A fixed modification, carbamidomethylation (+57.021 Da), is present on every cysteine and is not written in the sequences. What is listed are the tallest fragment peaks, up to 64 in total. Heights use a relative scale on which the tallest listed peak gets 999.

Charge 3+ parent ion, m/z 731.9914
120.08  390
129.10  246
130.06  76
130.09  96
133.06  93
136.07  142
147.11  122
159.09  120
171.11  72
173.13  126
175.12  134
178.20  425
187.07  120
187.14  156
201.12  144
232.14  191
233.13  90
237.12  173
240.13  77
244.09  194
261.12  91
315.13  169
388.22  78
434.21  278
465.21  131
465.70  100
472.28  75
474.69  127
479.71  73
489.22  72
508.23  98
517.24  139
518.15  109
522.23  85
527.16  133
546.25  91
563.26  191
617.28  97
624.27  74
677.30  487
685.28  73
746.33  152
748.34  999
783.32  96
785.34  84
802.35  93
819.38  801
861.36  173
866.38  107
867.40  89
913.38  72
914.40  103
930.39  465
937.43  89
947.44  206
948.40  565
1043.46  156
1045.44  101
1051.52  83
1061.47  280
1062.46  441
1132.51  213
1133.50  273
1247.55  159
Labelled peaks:
ion	m/z
y1	175.12
y2	232.14
y3	434.21
y4	563.26
y5	677.30
y6	748.34
y7	819.38
y8	947.44
y9	1062.46
y10	1133.50
b4	489.22
b5	546.25
b6	617.28
b7	746.33
b8	861.36
b9	948.40
b9 2+	474.69
b10	1061.47
b11	1132.51
b12	1247.55
b12 2+	624.27
y7-NH3	802.35
y8-H2O 2+	465.21
y8-NH3 2+	465.70
y9-NH3	1045.44
y17-NH3 2+	913.38
b9-H2O	930.39
b10-H2O	1043.46
b10-H2O 2+	522.23
internal-SL-CO	173.13
internal-AD	187.07
internal-SL	201.12
internal-DQ	244.09
internal-ADQ	315.13
immonium F	120.08
immonium W	159.09
Best match: FFGHGAEDSLADQAANEW(ox)GR (90%)
Molecular formula: C95H132N28O33 | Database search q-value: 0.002 | Source protein: Serum amyloid A-1 protein (SAA1, P0DJI8) | Location: 86-105 | Species: Homo sapiens | Measured neutral mass: 2192.952 Da

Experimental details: Taxon: Homo sapiens. Recorded for this sample: material: hemodialysis membrane eluate; clinical group: end stage renal disease; treatment: hemodialysis; extract: chaotropic buffer elution; method: Orbitrap Fusion Lumos. The proteins underwent trypsin digestion. The spectra were recorded with HCD fragmentation.